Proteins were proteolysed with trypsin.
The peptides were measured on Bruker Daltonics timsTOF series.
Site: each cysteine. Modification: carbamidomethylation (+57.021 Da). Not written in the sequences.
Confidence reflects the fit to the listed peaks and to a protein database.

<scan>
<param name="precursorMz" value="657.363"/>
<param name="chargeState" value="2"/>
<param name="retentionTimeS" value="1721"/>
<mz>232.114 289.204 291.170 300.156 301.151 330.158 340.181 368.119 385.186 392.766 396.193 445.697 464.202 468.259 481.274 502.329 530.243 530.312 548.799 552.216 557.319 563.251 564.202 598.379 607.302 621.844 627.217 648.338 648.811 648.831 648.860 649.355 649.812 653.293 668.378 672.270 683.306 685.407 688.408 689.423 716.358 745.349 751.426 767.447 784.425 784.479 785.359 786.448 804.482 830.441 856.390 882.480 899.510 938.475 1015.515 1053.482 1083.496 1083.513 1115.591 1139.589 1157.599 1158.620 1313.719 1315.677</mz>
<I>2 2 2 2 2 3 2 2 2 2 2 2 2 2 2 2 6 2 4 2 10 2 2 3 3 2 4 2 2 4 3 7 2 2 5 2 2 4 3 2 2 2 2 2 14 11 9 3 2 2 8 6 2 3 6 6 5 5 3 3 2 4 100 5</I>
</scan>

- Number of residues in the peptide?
  The peptide has 12 residues.

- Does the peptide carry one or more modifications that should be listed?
  No.

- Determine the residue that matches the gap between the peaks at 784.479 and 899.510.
  The residue matching the gap of 115.031 is aspartate (D), residue mass 115.027.

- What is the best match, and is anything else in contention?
  AETIDVSLPGRR, 0.99

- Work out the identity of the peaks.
  468.259 is y4-NH3; 530.243 is b5; 548.799 is y10-NH3^2+; 557.319 is y10^2+; 598.379 is y5; 621.844 is y11^2+; 648.860 is precursor-NH3^2+; 668.378 is y6-NH3; 685.407 is y6; 716.358 is b7; 767.447 is y7-NH3; 784.479 is y7; 882.480 is y8-NH3; 899.510 is y8; 1139.589 is b11; 1313.719 is precursor

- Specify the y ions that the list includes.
  y5, y6, y7, y8, y10 and y11.

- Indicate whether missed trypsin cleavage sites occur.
  1 (after R11).

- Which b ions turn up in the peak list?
  b5, b7 and b11.

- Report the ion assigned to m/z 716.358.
  That peak, m/z 716.358, is b7: the first 7 residues (AETIDVS), charge 1+.